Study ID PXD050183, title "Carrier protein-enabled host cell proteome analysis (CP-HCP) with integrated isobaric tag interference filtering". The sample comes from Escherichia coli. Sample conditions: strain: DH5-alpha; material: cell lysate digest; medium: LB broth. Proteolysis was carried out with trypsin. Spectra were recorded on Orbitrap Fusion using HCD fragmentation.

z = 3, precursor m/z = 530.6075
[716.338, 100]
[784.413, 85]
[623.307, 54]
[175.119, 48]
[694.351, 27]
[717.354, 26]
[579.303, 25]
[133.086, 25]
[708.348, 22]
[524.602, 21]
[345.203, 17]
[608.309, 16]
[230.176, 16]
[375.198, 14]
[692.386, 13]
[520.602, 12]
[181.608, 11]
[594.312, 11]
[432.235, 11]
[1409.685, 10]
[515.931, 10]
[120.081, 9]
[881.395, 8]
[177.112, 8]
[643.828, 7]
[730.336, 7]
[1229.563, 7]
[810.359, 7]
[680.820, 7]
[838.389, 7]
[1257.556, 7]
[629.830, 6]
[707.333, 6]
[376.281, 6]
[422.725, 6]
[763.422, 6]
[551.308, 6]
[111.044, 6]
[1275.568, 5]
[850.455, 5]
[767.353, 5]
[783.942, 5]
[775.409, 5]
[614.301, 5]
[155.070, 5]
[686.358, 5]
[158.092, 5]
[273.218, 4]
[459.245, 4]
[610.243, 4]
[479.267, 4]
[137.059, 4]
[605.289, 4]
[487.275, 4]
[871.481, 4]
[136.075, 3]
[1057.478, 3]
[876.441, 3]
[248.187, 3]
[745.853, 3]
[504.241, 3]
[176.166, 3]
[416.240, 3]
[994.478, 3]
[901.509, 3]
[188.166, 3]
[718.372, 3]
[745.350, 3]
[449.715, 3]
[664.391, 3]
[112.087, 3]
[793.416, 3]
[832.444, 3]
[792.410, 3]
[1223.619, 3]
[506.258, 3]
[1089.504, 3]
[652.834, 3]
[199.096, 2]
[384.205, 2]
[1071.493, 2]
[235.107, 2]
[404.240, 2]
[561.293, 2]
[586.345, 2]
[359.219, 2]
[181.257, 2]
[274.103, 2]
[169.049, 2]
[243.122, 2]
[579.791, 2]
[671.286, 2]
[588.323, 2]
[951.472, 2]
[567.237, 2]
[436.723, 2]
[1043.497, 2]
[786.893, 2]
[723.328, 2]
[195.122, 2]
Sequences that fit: unidentified